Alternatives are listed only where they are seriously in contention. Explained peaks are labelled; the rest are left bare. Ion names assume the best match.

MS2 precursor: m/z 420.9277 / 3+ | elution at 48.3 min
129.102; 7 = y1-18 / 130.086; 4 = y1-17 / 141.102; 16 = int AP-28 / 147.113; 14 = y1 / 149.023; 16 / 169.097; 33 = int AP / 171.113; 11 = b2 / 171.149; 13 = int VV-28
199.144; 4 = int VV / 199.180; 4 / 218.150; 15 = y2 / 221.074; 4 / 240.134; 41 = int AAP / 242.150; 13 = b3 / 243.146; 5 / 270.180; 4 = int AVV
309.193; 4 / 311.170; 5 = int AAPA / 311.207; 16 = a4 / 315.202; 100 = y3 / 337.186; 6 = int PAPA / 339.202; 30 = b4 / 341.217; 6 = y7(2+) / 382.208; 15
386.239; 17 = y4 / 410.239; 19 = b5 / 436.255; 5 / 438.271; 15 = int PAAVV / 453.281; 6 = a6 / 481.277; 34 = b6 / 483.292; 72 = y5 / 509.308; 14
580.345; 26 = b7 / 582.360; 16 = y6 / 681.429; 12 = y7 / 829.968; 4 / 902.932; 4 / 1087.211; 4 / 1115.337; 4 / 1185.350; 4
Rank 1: VAAPAAVVVPAPAK
Confidence in the match: secure
PTMs: none
Molecular formula: C59H101N15O15
Calculated mass: 1259.7602 Da
Precursor error: +0.9 ppm
Share of listed intensity explained: 87%
Bonds covered: 12 of 13
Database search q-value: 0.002
From protein: Antenna complex alpha/beta subunit domain-containing protein (THSYN_31120, A0A2K8UJJ5)
Location: 103-116
Taxon: Candidatus Thiodictyon
Cleavage: one end was not made by the enzyme

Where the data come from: In terms of species, the sample is from Candidatus Thiodictyon syntrophicum str. Cad16. For digestion, trypsin was used. The instrument was Q Exactive, and the fragmentation method was HCD.